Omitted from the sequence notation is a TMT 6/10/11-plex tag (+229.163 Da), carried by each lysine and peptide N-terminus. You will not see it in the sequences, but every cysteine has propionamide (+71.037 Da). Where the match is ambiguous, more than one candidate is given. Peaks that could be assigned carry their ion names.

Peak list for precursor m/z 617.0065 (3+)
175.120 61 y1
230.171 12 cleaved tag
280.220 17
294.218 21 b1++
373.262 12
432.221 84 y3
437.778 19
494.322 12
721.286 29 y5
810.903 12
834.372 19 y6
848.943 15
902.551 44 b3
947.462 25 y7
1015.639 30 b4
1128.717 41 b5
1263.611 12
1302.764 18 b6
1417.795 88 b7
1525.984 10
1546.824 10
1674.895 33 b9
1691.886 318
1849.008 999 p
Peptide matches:
1. KWELICDQER | near certain
PTMs: only the fixed ones
Precursor error: +0.4 ppm
Explained intensity: 77%
Backbone bonds with an ion: 7 of 9
Precursor neutral mass: 1847.998 Da
Order taken from the database: W2-E3, Q8-E9

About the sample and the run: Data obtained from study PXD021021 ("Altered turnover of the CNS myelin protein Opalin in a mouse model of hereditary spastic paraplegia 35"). This one is from Mus musculus. Sample details: material: brain myelin; mixed conditions: wild type and FA2H knockout at 6, 13 and 17 months. Protein cleavage by trypsin. Data acquired on LTQ Orbitrap Velos. Note that fragments of known charge are reported as if singly charged.